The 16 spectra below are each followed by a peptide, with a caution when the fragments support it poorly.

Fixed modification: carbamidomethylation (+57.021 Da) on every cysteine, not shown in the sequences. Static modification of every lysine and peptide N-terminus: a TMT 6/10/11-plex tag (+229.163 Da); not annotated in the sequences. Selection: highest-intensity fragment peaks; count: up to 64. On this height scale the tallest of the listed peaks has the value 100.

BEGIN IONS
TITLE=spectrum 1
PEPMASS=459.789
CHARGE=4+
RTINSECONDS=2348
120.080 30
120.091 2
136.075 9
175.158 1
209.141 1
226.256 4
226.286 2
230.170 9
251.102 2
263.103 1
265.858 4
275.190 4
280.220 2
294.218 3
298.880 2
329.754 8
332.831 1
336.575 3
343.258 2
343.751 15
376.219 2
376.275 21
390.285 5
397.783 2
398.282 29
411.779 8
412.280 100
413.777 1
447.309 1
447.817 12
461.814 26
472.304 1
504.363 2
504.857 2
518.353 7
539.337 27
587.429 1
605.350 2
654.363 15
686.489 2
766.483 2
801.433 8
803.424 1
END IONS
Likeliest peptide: no confident match
Observed mass: 1835.127 Da

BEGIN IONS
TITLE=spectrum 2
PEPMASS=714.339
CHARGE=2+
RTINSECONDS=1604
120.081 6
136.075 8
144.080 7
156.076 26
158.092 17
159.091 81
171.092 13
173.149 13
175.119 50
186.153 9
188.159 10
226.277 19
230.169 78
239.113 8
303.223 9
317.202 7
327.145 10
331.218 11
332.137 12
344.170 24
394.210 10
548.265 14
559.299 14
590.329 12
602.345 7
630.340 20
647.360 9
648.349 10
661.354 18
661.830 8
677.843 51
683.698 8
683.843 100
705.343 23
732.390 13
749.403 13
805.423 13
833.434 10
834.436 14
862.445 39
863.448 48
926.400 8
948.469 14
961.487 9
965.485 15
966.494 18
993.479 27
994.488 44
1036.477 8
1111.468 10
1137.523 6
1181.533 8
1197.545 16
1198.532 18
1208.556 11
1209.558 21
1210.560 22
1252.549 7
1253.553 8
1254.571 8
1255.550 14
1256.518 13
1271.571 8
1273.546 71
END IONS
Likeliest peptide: unknown
Observed mass: 1426.663 Da

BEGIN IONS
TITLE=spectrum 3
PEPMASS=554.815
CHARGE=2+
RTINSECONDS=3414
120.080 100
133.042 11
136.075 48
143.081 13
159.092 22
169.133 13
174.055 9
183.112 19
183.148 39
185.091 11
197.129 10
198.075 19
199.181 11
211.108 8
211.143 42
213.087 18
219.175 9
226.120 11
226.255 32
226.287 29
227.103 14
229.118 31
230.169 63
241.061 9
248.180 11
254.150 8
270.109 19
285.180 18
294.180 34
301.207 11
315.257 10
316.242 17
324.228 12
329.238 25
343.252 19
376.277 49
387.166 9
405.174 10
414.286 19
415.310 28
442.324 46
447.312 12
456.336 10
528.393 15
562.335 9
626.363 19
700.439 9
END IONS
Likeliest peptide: no peptide assigned
Observed mass: 1107.615 Da

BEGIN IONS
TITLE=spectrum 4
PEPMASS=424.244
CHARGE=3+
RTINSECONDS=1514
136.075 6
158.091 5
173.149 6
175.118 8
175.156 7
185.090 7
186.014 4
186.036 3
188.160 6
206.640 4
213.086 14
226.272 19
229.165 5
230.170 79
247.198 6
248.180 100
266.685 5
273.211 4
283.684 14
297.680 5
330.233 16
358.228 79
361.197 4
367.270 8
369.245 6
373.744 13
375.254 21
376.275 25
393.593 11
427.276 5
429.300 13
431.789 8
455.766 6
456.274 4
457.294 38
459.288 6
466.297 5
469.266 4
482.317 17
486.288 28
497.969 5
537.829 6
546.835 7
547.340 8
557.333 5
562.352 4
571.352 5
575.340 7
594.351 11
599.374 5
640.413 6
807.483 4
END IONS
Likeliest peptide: unknown
Observed mass: 1269.710 Da

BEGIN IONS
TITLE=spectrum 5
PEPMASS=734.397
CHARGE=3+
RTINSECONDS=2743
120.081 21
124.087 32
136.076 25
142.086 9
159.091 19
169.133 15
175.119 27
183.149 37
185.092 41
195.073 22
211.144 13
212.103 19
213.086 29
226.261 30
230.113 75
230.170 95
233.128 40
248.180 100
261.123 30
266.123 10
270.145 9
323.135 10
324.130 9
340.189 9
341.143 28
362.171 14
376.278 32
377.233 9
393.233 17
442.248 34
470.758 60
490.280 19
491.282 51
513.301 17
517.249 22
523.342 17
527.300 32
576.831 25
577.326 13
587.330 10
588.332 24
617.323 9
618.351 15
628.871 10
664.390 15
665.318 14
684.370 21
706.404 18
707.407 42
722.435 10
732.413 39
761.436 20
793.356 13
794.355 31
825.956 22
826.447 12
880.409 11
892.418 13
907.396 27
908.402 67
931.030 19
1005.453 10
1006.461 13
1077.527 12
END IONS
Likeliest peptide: no confident match
Observed mass: 2200.169 Da

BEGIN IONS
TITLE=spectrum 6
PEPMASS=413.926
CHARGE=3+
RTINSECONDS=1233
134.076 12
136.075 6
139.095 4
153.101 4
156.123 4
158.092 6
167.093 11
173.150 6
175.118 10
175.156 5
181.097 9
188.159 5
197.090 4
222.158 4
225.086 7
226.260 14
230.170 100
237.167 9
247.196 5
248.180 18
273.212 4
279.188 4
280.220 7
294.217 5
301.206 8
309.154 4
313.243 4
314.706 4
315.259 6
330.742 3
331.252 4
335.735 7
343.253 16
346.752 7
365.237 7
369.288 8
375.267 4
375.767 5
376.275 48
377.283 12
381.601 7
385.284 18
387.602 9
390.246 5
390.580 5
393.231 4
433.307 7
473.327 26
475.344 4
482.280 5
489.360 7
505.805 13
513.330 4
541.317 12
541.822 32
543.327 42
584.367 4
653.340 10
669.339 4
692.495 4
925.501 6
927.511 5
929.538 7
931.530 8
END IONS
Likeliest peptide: no confident match
Observed mass: 1238.756 Da

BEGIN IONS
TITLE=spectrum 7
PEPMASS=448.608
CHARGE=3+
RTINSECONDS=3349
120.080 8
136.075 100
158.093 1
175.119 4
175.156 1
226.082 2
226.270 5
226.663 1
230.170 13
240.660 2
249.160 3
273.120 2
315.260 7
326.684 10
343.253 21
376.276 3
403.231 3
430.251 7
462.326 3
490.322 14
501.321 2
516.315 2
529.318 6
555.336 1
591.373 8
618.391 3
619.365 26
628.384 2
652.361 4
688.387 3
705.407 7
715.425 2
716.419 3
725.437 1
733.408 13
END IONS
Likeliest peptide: AEVVSLLLDR
Est. probability: 0.90
Cleavages seen: 7 of 9 | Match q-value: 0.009 | Observed mass: 1342.802 Da | Stretches of unproven order: A1-E2, L8-D9
Interpreted peaks: 175.119 [y1] | 403.231 [y3] | 516.315 [y4] | 716.419 [y6] | 430.251 [b2] | 529.318 [b3] | 628.384 [b4] | 715.425 [b5] | 158.093 [y1-17] | 273.120 [y2-17] | 501.321 [a3] | 230.170 [cleaved tag]

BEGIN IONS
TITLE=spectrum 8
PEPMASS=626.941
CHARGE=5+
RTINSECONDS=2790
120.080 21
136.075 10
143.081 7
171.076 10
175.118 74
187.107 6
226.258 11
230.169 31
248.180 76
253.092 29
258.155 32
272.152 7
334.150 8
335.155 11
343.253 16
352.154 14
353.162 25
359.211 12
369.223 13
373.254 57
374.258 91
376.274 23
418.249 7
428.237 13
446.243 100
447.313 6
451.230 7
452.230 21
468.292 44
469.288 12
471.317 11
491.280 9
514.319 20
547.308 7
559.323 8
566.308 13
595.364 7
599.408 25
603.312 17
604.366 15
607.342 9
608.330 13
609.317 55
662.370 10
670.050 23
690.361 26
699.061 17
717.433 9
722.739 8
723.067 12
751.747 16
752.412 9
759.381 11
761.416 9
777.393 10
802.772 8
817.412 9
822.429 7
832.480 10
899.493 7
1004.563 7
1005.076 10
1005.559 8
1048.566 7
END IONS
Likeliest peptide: unidentified
Observed mass: 3129.669 Da

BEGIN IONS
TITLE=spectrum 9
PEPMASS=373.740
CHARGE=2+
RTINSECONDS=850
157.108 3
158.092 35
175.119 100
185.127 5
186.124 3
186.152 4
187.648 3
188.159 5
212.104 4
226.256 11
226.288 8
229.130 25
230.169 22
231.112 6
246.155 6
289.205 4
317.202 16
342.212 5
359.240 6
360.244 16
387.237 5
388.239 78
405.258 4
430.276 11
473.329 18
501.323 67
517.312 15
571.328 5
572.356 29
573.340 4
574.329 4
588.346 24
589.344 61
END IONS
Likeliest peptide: unassigned
Observed mass: 745.465 Da

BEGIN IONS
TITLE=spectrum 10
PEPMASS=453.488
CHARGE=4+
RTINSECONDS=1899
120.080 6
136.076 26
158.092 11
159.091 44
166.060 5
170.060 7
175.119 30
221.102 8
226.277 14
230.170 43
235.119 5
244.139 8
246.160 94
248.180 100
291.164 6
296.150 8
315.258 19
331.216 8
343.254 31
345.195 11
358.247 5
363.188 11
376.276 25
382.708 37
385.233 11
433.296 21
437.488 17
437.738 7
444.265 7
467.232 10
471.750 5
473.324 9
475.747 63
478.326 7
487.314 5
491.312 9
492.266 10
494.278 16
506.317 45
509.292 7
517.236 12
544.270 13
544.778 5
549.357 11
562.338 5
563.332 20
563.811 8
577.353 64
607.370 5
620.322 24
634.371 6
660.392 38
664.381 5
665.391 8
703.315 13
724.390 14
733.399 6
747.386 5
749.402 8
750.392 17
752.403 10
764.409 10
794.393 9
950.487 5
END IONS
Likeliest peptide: DFTRNSNLANHHR
Est. probability: 0.30
Observed mass: 1809.923 Da
Interpreted peaks: 175.119 [y1] | 747.386 [y6] | 345.195 [b1] | 492.266 [b2] | 749.402 [b4] | 950.487 [b6] | 475.747 [b6(2+)] | 750.392 [b11(2+)] | 158.092 [y1-17] | 467.232 [b6-17(2+)] | 120.080 [F immonium] | 230.170 [cleaved tag]

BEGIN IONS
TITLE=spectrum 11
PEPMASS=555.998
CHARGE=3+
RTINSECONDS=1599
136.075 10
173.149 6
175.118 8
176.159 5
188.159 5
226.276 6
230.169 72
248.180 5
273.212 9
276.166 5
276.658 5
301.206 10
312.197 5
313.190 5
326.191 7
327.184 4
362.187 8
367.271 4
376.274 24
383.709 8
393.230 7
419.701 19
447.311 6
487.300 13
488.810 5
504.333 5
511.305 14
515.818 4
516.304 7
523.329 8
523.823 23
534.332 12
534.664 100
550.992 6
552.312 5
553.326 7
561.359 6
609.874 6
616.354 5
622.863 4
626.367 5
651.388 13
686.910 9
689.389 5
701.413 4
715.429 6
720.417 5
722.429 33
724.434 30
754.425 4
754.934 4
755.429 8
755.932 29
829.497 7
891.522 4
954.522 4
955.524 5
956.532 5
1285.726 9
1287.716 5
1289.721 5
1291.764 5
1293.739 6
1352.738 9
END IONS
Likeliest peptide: unknown
Observed mass: 1664.972 Da

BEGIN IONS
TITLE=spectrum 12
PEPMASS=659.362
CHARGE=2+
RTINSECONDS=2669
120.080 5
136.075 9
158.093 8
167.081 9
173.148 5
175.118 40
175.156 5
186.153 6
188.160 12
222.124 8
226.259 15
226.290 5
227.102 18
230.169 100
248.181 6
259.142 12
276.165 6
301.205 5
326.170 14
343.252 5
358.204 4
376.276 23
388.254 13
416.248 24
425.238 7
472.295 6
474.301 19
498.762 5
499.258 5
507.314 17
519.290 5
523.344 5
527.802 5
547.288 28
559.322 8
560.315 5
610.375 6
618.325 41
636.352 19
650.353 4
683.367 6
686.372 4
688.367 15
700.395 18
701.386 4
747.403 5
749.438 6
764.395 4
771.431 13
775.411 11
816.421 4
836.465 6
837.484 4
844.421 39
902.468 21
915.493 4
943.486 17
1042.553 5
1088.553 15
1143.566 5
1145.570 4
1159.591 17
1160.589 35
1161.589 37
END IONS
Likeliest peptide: unidentified
Observed mass: 1316.709 Da

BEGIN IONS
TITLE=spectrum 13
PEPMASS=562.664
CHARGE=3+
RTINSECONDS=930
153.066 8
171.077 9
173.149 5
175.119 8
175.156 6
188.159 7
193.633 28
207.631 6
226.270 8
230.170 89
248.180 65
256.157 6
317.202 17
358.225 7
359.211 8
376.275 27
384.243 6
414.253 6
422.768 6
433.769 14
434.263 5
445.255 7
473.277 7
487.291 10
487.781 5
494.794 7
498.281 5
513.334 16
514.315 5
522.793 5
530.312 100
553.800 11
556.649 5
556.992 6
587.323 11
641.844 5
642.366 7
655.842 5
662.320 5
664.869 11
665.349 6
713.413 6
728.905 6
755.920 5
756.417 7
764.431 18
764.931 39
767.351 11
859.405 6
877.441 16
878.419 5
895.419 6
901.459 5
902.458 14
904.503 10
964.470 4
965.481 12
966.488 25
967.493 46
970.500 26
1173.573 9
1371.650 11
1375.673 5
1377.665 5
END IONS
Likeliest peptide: QKEEAEHK
Est. probability: 0.90
Cleavages seen: 6 of 7 | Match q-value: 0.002 | Observed mass: 1684.970 Da | Stretches of unproven order: K2-E3
Interpreted peaks: 376.275 [y1] | 513.334 [y2] | 642.366 [y3] | 713.413 [y4] | 358.225 [b1] | 422.768 [b3(2+)] | 487.291 [b4(2+)] | 587.323 [b6(2+)] | 414.253 [b3-17(2+)] | 556.992 [precursor-17(3+)] | 230.170 [cleaved tag]

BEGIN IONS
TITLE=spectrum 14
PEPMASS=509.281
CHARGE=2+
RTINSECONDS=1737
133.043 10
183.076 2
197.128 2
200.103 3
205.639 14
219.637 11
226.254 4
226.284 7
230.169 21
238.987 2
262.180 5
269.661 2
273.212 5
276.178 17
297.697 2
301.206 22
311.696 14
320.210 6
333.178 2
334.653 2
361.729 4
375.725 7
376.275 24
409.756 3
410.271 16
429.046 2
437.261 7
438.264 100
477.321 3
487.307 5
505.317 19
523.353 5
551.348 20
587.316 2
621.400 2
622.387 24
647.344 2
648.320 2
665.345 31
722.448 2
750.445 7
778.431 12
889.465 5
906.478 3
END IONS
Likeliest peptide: unidentified
Observed mass: 1016.547 Da

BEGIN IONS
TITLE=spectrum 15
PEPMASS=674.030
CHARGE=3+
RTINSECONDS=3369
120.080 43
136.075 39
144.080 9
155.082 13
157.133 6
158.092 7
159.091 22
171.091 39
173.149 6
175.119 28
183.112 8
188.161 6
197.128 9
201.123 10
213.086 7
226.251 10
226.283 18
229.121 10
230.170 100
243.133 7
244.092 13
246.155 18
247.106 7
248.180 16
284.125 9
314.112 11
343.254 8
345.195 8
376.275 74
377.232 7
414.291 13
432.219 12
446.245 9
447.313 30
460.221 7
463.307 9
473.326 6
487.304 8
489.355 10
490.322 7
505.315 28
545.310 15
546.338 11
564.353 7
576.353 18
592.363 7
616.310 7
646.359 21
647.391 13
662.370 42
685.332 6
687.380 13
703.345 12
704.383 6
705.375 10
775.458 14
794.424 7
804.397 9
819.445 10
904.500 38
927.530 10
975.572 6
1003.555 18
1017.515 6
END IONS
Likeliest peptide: no peptide assigned
Observed mass: 2019.068 Da

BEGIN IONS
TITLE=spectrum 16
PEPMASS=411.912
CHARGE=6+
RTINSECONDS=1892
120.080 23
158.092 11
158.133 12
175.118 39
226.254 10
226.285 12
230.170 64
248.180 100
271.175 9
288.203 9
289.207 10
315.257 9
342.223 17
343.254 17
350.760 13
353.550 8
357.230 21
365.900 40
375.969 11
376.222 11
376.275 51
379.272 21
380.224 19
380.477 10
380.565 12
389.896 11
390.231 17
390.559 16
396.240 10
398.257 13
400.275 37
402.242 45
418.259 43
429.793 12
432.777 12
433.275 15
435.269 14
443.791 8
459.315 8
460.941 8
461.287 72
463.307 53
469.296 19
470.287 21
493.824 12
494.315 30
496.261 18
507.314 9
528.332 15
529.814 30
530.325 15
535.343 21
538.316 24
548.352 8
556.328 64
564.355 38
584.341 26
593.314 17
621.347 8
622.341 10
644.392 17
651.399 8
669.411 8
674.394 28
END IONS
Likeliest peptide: unassigned
Observed mass: 2465.428 Da

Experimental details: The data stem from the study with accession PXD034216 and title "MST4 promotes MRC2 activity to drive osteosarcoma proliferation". The sample is from Homo sapiens. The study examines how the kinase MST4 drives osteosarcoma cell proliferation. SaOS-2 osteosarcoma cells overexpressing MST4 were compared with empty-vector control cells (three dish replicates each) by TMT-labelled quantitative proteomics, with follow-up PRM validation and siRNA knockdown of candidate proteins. Recorded for this sample: strain: SaOS-2; material: osteosarcoma cells; tmt mix: MST4 overexpression and empty vector control, three replicates each. Proteolytic enzyme: trypsin. Measured on Orbitrap Fusion (HCD).